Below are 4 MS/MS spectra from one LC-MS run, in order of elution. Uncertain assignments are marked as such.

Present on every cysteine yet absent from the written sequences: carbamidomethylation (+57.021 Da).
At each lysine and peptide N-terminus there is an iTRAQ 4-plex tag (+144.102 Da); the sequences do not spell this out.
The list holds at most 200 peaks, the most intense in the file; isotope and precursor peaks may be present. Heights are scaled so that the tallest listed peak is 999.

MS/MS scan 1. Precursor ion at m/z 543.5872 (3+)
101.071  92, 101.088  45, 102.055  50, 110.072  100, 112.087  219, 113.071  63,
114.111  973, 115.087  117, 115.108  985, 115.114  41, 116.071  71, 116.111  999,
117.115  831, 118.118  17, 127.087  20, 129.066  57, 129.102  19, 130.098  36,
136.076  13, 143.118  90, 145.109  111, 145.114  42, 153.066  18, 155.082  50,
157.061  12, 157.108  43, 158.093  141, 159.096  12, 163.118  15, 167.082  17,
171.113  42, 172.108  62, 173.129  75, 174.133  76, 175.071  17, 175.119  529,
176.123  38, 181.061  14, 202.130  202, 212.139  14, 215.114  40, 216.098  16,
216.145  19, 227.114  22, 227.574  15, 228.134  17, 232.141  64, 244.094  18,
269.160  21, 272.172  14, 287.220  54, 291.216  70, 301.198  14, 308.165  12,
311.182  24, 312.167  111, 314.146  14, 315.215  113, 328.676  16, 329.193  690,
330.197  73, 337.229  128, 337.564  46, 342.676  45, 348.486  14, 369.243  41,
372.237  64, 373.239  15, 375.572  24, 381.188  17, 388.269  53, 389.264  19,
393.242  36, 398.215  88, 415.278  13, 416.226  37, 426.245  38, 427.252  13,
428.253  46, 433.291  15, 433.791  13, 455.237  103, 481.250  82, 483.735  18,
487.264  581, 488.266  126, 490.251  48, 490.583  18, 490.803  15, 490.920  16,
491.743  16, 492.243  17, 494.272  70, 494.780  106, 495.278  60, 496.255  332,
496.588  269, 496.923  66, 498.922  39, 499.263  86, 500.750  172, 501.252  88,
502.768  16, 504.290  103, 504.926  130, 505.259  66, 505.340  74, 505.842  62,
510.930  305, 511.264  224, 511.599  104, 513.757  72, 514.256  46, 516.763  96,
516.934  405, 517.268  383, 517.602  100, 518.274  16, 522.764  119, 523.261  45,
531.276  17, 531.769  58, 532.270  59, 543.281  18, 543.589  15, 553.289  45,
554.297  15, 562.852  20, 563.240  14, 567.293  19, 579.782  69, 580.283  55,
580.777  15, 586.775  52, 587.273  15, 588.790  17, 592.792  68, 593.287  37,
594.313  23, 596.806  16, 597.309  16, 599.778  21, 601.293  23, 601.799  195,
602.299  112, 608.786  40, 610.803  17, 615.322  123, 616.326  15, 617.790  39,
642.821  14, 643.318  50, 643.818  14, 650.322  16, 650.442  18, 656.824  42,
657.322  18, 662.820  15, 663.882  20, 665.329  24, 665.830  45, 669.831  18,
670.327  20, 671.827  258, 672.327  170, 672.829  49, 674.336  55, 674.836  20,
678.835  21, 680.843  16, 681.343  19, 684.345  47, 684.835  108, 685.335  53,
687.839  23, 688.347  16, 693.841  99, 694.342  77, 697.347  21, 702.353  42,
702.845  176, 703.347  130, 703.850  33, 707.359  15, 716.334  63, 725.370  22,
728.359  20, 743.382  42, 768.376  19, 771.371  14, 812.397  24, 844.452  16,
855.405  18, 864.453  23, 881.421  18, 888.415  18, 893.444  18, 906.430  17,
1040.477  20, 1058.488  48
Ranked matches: {"GLGDQSSSRTS[+79.9663]PGR": "85%", "GLGDQSSSRT[+79.9663]SPGR": "10%"}
These differ only in where the modification sits.
Modified residues: phosphorylation on S11 | Precursor error: -2.4 ppm | Intensity explained: 56%
Peaks accounted for for the first candidate: [(175.12, "y1 +R"), (232.14, "y2 +G"), (329.19, "y3 +P"), (202.13, "b1 +G"), (315.22, "b2 +L"), (372.24, "b3 +G"), (487.26, "b4 +D"), (615.32, "b5 +Q"), (702.35, "b6 +S"), (516.76, "b9++ +SSR"), (567.29, "b10++ +T"), (157.11, "y1-H2O"), (158.09, "y1-NH3"), (215.11, "y2-NH3"), (311.18, "y3-H2O"), (312.17, "y3-NH3"), (398.22, "y4-H3PO4"), (499.26, "y5-H3PO4"), (522.76, "y10-H3PO4++"), (563.24, "y10-NH3++"), (608.79, "y12-H3PO4++"), (665.33, "y13-H3PO4++"), (597.31, "b5-H2O"), (684.35, "b6-H2O"), (771.37, "b7-H2O"), (601.80, "b11-H3PO4++"), (650.32, "b12-H3PO4++"), (678.84, "b13-H3PO4++"), (174.13, "a1"), (287.22, "a2"), (510.93, "parent-H3PO4+++"), (543.59, "parent+++"), (127.09, "internal-PG-CO"), (143.12, "internal-LG-CO"), (155.08, "internal-PG"), (157.06, "internal-SS-H2O"), (171.11, "internal-LG"), (175.07, "internal-SS"), (216.10, "internal-QS"), (244.09, "internal-DQ"), (101.07, "immonium Q"), (112.09, "immonium R-NH3"), (145.11, "intact tag"), (114.11, "reporter"), (115.11, "reporter"), (115.11, "reporter"), (116.11, "reporter"), (117.12, "reporter"), (118.12, "reporter isotope"), (159.10, "y1-NH3 isotope"), (176.12, "y1 isotope"), (330.20, "y3 isotope"), (373.24, "b3 isotope"), (488.27, "b4 isotope"), (511.26, "parent-H3PO4+++ isotope"), (511.60, "parent-H3PO4+++ 2nd isotope"), (523.26, "y10-H3PO4++ isotope"), (602.30, "b11-H3PO4++ isotope"), (616.33, "b5 isotope")]

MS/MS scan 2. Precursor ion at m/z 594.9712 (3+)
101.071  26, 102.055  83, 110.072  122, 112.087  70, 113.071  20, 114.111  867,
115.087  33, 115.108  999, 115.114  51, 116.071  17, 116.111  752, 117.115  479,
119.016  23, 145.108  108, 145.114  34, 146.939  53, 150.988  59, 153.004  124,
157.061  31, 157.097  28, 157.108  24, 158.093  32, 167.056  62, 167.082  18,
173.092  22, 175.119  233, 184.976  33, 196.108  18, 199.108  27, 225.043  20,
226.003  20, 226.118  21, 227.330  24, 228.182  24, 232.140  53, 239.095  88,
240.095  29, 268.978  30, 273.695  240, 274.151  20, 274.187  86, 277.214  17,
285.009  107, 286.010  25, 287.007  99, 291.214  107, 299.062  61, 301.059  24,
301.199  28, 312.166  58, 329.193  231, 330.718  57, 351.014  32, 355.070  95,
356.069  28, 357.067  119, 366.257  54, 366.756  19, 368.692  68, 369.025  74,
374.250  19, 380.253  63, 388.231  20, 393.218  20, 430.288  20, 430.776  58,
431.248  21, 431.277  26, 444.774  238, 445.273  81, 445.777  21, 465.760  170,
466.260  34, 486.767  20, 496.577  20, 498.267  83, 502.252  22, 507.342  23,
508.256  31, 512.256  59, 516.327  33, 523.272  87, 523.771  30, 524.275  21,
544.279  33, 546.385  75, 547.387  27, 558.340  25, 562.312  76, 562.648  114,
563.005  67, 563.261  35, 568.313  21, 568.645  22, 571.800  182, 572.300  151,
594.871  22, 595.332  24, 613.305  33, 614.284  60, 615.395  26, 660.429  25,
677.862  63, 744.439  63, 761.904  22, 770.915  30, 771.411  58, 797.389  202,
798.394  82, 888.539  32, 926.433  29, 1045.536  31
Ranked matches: {"SVGKVEPSSQS[+79.9663]PGR": "50%", "SVGKVEPSS[+79.9663]QSPGR": "40%", "SVGKVEPS[+79.9663]SQSPGR": "5%"}
These differ only in where the modification sits.
Peaks accounted for for the first candidate: [(175.12, "y1 +R"), (329.19, "y3 +PG"), (232.14, "b1 +S"), (388.23, "b3 +VG"), (660.43, "b4 +K"), (330.72, "b4++"), (380.25, "b5++ +V"), (888.54, "b6 +E"), (444.77, "b6++"), (157.11, "y1-H2O"), (158.09, "y1-NH3"), (312.17, "y3-NH3"), (613.31, "y6-H3PO4"), (797.39, "y8-H3PO4"), (926.43, "y9-H3PO4"), (677.86, "y12-H3PO4++"), (562.31, "parent-H3PO4+++"), (558.34, "internal-GKVE"), (101.07, "immonium Q"), (102.06, "immonium E"), (112.09, "immonium R-NH3"), (145.11, "intact tag"), (114.11, "reporter"), (115.11, "reporter"), (115.11, "reporter"), (116.11, "reporter"), (117.12, "reporter"), (445.27, "b6++ isotope"), (445.78, "b6++ 2nd isotope"), (562.65, "parent-H3PO4+++ isotope"), (798.39, "y8-H3PO4 isotope")]

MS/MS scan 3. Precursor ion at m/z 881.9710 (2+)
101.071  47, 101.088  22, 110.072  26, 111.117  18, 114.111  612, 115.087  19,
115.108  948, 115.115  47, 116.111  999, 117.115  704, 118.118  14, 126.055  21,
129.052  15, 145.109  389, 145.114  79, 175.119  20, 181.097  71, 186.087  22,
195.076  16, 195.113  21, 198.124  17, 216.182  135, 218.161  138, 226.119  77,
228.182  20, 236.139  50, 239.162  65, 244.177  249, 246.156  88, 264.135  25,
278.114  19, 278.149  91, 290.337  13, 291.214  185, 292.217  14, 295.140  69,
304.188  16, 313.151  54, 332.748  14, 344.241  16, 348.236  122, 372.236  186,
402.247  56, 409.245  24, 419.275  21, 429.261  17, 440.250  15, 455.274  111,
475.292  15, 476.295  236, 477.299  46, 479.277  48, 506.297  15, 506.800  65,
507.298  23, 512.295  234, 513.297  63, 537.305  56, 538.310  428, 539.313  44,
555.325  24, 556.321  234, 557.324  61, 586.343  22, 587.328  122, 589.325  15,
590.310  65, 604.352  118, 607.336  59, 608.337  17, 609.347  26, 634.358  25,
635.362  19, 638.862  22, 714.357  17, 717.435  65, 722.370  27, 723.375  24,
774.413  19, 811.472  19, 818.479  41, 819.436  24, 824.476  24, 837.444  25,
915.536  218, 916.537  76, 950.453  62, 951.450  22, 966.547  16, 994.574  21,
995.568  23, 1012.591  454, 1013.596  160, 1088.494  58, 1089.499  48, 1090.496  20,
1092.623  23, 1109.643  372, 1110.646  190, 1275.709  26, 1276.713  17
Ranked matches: {"VQTT[+79.9663]PPPTIQGQK": "65%", "VQT[+79.9663]TPPPTIQGQK": "35%"}
These differ only in where the modification sits.
Peaks accounted for for the first candidate: [(291.21, "y1 +K"), (419.28, "y2 +Q"), (476.30, "y3 +G"), (604.35, "y4 +Q"), (717.44, "y5 +I"), (818.48, "y6 +T"), (915.54, "y7 +P"), (1012.59, "y8 +P"), (506.80, "y8++"), (1109.64, "y9 +P"), (555.33, "y9++"), (244.18, "b1 +V"), (372.24, "b2 +Q"), (402.25, "y2-NH3"), (586.34, "y4-H2O"), (587.33, "y4-NH3"), (994.57, "y8-H2O"), (995.57, "y8-NH3"), (1092.62, "y9-NH3"), (455.27, "b3-H2O"), (556.32, "b4-H3PO4"), (216.18, "a1"), (344.24, "a2"), (186.09, "internal-QG"), (195.11, "internal-PP"), (409.25, "internal-PPTI"), (440.25, "internal-PTIQ"), (506.30, "internal-PPPTI"), (537.31, "internal-PPTIQ"), (634.36, "internal-PPPTIQ"), (101.07, "immonium Q"), (145.11, "intact tag"), (114.11, "reporter"), (115.11, "reporter"), (115.12, "reporter"), (116.11, "reporter"), (117.12, "reporter"), (118.12, "reporter isotope"), (292.22, "y1 isotope"), (477.30, "y3 isotope"), (507.30, "y8++ isotope"), (557.32, "b4-H3PO4 isotope"), (635.36, "internal-PPPTIQ isotope"), (916.54, "y7 isotope"), (1013.60, "y8 isotope"), (1110.65, "y9 isotope")]

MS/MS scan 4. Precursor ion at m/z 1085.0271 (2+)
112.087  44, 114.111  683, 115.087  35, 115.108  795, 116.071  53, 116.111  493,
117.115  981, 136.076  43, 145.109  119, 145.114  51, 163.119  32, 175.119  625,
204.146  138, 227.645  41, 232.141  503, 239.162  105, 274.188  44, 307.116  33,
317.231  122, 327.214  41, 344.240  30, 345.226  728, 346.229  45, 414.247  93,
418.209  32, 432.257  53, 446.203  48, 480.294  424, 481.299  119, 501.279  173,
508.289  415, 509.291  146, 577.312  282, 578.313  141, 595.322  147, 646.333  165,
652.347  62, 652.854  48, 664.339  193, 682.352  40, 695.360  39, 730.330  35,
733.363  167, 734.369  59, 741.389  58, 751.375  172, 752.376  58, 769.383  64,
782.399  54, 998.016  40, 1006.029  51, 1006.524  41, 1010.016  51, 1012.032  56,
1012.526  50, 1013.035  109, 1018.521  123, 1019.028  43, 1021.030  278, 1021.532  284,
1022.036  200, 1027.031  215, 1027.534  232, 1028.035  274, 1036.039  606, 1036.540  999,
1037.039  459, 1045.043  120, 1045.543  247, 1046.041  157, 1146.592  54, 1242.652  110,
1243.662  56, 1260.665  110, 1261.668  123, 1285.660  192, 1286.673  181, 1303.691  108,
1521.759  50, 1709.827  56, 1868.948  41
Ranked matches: {"SLYSSSPGGAYVTRS[+79.9663]SAVR": "45%", "SLYSSSPGGAYVTRSS[+79.9663]AVR": "30%", "SLYSSS[+79.9663]PGGAYVTRSSAVR": "10%", "SLYSSSPGGAYVT[+79.9663]RSSAVR": "10%"}
These differ only in where the modification sits.
Peaks accounted for for the first candidate: [(175.12, "y1 +R"), (274.19, "y2 +V"), (432.26, "y4 +SA"), (232.14, "b1 +S"), (345.23, "b2 +L"), (508.29, "b3 +Y"), (595.32, "b4 +S"), (682.35, "b5 +S"), (769.38, "b6 +S"), (414.25, "y4-H2O"), (501.28, "y5-H3PO4"), (695.36, "y14-H3PO4++"), (782.40, "y16-H3PO4++"), (327.21, "b2-H2O"), (577.31, "b4-H2O"), (664.34, "b5-H2O"), (751.38, "b6-H2O"), (204.15, "a1"), (317.23, "a2"), (480.29, "a3"), (741.39, "a6"), (1036.04, "parent-H3PO4++"), (446.20, "internal-PGGAY"), (112.09, "immonium R-NH3"), (136.08, "immonium Y"), (145.11, "intact tag"), (114.11, "reporter"), (115.11, "reporter"), (116.11, "reporter"), (117.12, "reporter"), (346.23, "b2 isotope"), (481.30, "a3 isotope"), (509.29, "b3 isotope"), (578.31, "b4-H2O isotope"), (752.38, "b6-H2O isotope"), (1036.54, "parent-H3PO4++ isotope"), (1037.04, "parent-H3PO4++ 2nd isotope")]

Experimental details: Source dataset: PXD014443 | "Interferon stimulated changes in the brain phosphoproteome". Organism: Mus musculus. The sample: material: primary astrocytes; extract: singly phosphorylated peptides; fraction: 2. The proteins had been digested by trypsin. MS/MS acquired on Q Exactive.